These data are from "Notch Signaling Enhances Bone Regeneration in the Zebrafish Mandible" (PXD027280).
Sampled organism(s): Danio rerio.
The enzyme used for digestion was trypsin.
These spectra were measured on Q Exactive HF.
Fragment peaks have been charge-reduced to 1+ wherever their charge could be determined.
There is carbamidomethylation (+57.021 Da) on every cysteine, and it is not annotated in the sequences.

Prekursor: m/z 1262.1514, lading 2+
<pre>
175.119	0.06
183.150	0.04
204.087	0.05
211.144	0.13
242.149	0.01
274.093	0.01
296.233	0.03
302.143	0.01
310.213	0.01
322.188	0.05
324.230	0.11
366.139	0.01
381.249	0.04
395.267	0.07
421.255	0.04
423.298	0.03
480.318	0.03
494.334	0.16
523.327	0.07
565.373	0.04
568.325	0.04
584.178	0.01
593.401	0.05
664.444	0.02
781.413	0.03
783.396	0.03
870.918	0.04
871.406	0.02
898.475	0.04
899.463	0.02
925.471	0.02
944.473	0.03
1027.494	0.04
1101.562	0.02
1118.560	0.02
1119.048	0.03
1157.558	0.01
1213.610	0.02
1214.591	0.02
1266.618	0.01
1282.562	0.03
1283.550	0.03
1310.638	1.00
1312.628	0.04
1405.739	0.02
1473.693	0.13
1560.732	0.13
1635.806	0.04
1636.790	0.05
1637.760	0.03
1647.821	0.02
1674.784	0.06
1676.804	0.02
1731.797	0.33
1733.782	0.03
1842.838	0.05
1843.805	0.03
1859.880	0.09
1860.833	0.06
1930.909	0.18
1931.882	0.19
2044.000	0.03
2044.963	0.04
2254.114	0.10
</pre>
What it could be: {"VAVPLIAQGNSYPGEETQTFVFR": "almost certain"}
Modified residues: none | Monoisotopic mass: 2522.2805 Da | Precursor mass error: +3.1 ppm | Bonds covered: 14 of 22 | From protein: Laminin subunit gamma-1 (lamc1, Q1LVF0) | Species: Danio rerio | Residues the ladder does not order: V1-V3, P4-L5, P13-E16, T17-T19
Ion assignments:
175.119: y1
183.150: PL-CO internal
211.144: PL internal
310.213: VPL internal
322.188: y2
324.230: PLI internal
381.249: AVPL internal
395.267: PLIA internal
421.255: y3
423.298: VPLI internal
480.318: b5
523.327: PLIAQ internal
568.325: y4
593.401: b6
664.444: b7
898.475: y7
1118.560: y20-H2O^2
1119.048: y20-NH3^2
1310.638: y11
1473.693: y12
1560.732: y13
1674.784: y14
1731.797: y15
1842.838: y16-NH3
1859.880: y16
1930.909: y17
2044.000: y18
2254.114: y20